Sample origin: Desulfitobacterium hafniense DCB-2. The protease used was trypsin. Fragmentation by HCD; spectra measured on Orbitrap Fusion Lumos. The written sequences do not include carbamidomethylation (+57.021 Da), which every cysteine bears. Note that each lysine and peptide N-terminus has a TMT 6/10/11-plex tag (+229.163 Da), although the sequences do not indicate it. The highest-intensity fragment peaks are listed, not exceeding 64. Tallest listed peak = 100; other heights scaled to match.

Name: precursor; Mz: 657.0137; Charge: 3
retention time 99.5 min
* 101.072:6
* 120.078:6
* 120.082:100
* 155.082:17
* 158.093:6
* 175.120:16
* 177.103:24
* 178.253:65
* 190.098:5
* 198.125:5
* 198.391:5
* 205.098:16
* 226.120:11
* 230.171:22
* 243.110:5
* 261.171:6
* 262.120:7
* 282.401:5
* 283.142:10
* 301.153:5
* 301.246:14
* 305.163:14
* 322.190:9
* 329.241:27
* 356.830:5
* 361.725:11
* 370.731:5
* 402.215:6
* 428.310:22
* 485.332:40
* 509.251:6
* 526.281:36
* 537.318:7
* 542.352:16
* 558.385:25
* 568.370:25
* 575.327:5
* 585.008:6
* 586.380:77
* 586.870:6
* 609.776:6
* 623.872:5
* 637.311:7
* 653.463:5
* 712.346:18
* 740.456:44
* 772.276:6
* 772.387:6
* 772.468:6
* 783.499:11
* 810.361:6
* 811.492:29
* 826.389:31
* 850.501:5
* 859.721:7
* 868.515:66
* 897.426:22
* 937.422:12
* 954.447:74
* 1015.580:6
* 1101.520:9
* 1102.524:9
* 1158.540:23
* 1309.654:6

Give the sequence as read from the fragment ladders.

Since the precursor at m/z 657.0137 has charge 3+, its neutral mass is 1968.019 Da.

y ladder (C-terminus first), start = water + proton (19.018):
y1 175.120: +156.102 = R
y2 322.190: +147.070 = F
y4 526.281: +204.091 = possibly F + G (order not shown)
y? 712.346: +186.065 = possibly W, or A + D, or E + G (order not shown)
y? 826.389: +114.043 = N
y? 897.426: +71.037 = A
y? 954.447: +57.021 = G
y? 1101.520: +147.073 = F
y? 1158.540: +57.020 = G
Last y ion to MH+: 810.49 = an unread stretch

b-ion series, N-terminus onward, starting at 1.007 (a proton):
b1 329.241: +328.234 = V with the terminal +229.16
b2 428.310: +99.069 = V
b3 485.332: +57.022 = G
b4 586.380: +101.048 = T
b6 740.456: +154.076 = possibly G + P (order not shown)
b7 811.492: +71.036 = A
b8 868.515: +57.023 = G
b9 1015.580: +147.065 = F

Reading, N- to C-terminus: VVGT{154.076}AGFGAN{186.065}{204.091}FR (unresolved stretches are given as masses).

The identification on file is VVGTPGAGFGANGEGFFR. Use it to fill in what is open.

154.076 Da is PG, whose residues add up to 154.074.
186.065 Da is GE, whose residues add up to 186.064.
204.091 Da is GF, whose residues add up to 204.090.
Calculated mass 1968.006 Da; observed 1968.019 Da.

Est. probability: 99%
Fragment annotation: 175.120 is y1 +R, 322.190 is y2 +F, 526.281 is y4 +GF, 712.346 is y6 +GE, 826.389 is y7 +N, 897.426 is y8 +A, 954.447 is y9 +G, 1101.520 is y10 +F, 1158.540 is y11 +G, 329.241 is b1 +V, 428.310 is b2 +V, 485.332 is b3 +G, 586.380 is b4 +T, 740.456 is b6 +PG, 811.492 is b7 +A, 868.515 is b8 +G, 1015.580 is b9 +F, 158.093 is y1-NH3, 305.163 is y2-NH3, 509.251 is y4-NH3, 637.311 is y5-H2O, 937.422 is y9-NH3, 568.370 is b4-H2O, 850.501 is b8-H2O, 301.246 is a1, 558.385 is a4, 783.499 is a7, 155.082 is int. PG, 177.103 is int. GF-CO, 205.098 is int. GF, 226.120 is int. PGA, 243.110 is int. GAN, 262.120 is int. GFG, 283.142 is int. PGAG, 120.082 is imm. F, 230.171 is tag ion, 1102.524 is y10 iso1